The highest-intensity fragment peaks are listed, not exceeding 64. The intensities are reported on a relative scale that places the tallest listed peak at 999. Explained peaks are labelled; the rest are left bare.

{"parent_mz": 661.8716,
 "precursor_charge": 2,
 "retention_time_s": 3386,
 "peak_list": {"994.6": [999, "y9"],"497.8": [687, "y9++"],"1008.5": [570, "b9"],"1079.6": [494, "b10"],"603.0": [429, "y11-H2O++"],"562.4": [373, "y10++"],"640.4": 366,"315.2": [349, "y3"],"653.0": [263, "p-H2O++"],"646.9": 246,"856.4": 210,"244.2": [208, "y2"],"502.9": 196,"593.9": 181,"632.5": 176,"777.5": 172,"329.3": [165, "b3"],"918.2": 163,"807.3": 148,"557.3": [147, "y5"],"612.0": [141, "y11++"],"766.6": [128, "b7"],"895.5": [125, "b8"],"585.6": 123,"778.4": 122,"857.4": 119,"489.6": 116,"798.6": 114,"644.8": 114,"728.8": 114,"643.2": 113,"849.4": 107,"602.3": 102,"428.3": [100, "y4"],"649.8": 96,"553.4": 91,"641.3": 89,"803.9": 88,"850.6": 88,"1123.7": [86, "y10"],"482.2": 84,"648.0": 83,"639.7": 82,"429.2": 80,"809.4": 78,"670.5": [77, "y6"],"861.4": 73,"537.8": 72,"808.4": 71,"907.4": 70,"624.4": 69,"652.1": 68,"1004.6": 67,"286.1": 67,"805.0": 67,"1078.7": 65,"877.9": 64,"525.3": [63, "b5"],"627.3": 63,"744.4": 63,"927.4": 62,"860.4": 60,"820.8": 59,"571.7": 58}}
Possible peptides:
1) [Carbamyl]-GVEPVQLEIAPK - 90%
Modifications: carbamylation on the N-terminus
Bonds covered: 9 of 11
Protein match: Uncharacterized protein (BAE27_09435, A0A1E7YLQ5)

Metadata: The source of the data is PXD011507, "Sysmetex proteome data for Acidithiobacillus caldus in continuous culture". The origin of the sample is Acidithiobacillus caldus. Recorded for this sample: strain: DSM 8584; genome: GCF_000175575.2; setting: axenic continuous culture, 38 °C; medium: Mackintosh basal salt medium with 5 mM potassium tetrathionate, pH 2.0. Proteolytic enzyme: trypsin. The instrument in this experiment was LTQ Orbitrap Elite; ions were fragmented by CID. MS2 resolution: low (0.5 m/z tolerance).